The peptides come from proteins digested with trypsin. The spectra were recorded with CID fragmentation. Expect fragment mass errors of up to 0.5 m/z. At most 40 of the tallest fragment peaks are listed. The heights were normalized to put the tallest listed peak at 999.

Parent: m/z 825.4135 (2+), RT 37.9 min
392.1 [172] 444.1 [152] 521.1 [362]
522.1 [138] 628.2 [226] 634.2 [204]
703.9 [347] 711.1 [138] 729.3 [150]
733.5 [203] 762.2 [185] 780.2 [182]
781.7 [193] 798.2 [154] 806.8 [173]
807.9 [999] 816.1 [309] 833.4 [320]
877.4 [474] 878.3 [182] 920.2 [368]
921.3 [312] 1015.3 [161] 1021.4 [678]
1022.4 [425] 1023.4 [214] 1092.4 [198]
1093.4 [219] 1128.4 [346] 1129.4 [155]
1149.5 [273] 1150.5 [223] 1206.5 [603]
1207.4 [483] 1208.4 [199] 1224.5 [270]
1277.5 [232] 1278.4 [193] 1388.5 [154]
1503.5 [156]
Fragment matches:
y4: 444.1
y15^2: 733.5
y8: 780.2
y16^2: 781.7
parent-H2O^2: 816.1
y9: 877.4
y9 iso1: 878.3
b13: 1206.5
b13 iso1: 1207.4
y12: 1224.5
b16: 1503.5
Best hit: SPGPSPYSPPPAAPEAK
How sure: fairly high, 90%
PTMs: none | Chemical formula: C75H112N18O24 | Monoisotopic mass: 1648.8097 Da | Error: +1.7 ppm | Intensity explained: 29% | Precursor neutral mass: 1648.812 Da | Order not shown by the fragments: G3-S5, P6-S8, P10-A13, P14-A16